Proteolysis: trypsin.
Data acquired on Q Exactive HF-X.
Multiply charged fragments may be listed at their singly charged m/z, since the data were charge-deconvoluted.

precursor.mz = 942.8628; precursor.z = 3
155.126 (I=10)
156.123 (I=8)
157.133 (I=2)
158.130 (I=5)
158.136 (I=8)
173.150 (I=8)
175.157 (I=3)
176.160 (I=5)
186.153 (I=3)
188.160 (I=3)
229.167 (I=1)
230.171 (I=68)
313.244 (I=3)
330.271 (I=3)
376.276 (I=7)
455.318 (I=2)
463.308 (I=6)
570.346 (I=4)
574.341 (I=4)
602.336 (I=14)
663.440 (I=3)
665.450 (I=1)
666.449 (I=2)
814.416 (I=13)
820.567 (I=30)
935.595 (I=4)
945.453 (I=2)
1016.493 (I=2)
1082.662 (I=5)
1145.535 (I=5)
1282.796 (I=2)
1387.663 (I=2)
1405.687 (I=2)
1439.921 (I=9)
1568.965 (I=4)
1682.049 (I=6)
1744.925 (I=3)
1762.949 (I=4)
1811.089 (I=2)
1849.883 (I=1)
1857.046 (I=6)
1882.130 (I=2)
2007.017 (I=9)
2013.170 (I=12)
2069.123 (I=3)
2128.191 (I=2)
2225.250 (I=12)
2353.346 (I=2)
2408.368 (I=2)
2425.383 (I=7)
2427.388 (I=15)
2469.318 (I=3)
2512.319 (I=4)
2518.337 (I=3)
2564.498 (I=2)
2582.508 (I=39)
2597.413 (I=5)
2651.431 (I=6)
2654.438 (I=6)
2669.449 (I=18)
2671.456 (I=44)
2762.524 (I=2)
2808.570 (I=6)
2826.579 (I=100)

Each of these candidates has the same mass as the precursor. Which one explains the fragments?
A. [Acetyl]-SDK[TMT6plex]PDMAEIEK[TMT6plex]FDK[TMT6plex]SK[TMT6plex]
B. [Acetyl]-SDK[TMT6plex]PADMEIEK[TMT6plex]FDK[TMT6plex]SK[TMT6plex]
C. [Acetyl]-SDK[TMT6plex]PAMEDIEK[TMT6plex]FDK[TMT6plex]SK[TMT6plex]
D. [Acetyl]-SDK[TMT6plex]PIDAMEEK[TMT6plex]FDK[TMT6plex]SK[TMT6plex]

A ([Acetyl]-SDK[TMT6plex]PDMAEIEK[TMT6plex]FDK[TMT6plex]SK[TMT6plex]). The counts of b and y ions that match are 22 for A, 18 for B, 16 for C and 14 for D.

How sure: very high
Fragment ions: 230.171 whole tag; 376.276 y1; 463.308 y2; 570.346 internal-DK[TMT6plex]P; 574.341 a3; 602.336 b3; 814.416 b5; 820.567 y3; 935.595 y4; 945.453 b6; 1016.493 b7; 1082.662 y5; 1145.535 b8; 1387.663 b10; 1439.921 y6; 1568.965 y7; 1682.049 y8; 1744.925 b11; 1811.089 y9; 1882.130 y10; 2007.017 b13; 2013.170 y11; 2128.191 y12; 2225.250 y13; 2564.498 y14-H2O; 2582.508 y14; 2826.579 precursor